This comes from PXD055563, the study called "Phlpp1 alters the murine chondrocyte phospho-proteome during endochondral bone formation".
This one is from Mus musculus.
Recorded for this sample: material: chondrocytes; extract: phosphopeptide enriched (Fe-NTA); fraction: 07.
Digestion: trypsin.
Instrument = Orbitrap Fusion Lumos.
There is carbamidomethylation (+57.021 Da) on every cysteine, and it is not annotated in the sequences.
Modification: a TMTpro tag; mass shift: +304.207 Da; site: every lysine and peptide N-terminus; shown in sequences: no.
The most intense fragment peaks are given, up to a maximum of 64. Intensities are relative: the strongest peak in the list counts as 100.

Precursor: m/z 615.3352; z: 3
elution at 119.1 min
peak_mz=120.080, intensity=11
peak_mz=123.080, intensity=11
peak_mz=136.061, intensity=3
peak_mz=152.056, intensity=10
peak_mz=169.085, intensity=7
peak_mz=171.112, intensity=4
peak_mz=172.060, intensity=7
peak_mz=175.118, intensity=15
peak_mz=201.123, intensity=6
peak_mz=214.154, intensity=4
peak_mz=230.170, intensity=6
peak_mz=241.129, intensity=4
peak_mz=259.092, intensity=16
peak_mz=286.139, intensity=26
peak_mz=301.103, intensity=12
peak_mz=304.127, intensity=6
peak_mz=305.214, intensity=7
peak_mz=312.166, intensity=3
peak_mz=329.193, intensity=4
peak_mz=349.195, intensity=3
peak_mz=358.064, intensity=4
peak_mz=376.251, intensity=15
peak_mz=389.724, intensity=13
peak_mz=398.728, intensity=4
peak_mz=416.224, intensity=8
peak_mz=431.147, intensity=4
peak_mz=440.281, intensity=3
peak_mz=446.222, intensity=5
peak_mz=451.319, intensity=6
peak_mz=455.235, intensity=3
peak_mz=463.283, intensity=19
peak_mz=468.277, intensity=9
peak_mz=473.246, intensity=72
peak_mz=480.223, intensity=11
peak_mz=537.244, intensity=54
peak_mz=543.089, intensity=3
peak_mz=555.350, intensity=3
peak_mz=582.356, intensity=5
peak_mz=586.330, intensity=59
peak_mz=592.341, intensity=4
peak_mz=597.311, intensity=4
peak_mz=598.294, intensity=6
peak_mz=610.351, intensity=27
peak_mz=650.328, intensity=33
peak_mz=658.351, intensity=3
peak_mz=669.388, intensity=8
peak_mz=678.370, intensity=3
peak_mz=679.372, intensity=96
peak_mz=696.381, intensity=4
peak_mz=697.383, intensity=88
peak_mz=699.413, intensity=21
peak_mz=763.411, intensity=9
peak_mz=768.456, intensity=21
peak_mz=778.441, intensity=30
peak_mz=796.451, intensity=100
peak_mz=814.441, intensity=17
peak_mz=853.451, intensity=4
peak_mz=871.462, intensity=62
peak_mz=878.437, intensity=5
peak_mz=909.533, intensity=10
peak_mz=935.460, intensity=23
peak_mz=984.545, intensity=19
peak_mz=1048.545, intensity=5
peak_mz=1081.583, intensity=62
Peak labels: F immonium (120.080), int(LG) (171.112), y1 (175.118), int(LGD) (286.139), whole tag (305.214), y3-CH4SO (329.193), b1 (376.251), y4-CH4SO (416.224), b2 (463.283), y5-CH4SO (473.246), y4 (480.223), y5 (537.244), a3 (582.356), y6-CH4SO (586.330), b3-H2O (592.341), b3 (610.351), y6 (650.328), a4 (669.388), b4-H2O (679.372), b4 (697.383), y7-CH4SO (699.413), y7 (763.411), a5 (768.456), b5-H2O (778.441), b5 (796.451), y8-CH4SO (814.441), y9-CH4SO (871.462), y8 (878.437), b6 (909.533), y9 (935.460), y10-CH4SO (984.545), y10 (1048.545), b8 (1081.583)
Candidate peptides: {"ASFSVLGDILGSAM(+15.99)R": 0.99}
Modified residues: oxidation on M14; Molecular formula: C74[13C]7H135N19[15N]2O25S; Monoisotopic mass: 1842.9834 Da; Precursor mass error: +0.2 ppm; Observed mass: 1842.984 Da